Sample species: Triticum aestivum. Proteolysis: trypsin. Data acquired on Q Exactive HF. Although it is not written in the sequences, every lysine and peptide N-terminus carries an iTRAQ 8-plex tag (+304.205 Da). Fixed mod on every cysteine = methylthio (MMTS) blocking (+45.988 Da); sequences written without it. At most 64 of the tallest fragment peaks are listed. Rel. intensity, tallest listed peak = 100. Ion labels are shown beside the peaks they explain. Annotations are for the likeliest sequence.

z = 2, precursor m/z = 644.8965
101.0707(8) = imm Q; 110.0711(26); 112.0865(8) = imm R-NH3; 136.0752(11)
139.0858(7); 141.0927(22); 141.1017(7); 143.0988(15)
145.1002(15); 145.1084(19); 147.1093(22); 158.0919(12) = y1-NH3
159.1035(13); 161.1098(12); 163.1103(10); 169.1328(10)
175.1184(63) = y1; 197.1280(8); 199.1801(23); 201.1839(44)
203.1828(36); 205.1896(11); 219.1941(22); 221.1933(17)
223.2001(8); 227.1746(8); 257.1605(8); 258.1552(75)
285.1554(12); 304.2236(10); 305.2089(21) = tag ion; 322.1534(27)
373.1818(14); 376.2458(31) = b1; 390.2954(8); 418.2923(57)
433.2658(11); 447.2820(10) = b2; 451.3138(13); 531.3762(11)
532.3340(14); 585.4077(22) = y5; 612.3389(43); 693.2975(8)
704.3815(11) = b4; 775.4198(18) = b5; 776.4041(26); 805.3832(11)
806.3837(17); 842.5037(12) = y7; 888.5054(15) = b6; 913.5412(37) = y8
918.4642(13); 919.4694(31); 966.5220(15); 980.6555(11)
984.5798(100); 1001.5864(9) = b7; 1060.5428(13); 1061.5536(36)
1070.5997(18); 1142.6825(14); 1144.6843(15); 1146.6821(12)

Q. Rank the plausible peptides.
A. AAQEALLLR (confidence 99%)

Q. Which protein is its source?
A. Fructose-bisphosphate aldolase (FBA6, A0A9R1GUC0), residues 348 to 356; number of other genes with the same peptide: 6.

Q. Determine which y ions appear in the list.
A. y1, y5, y7 and y8.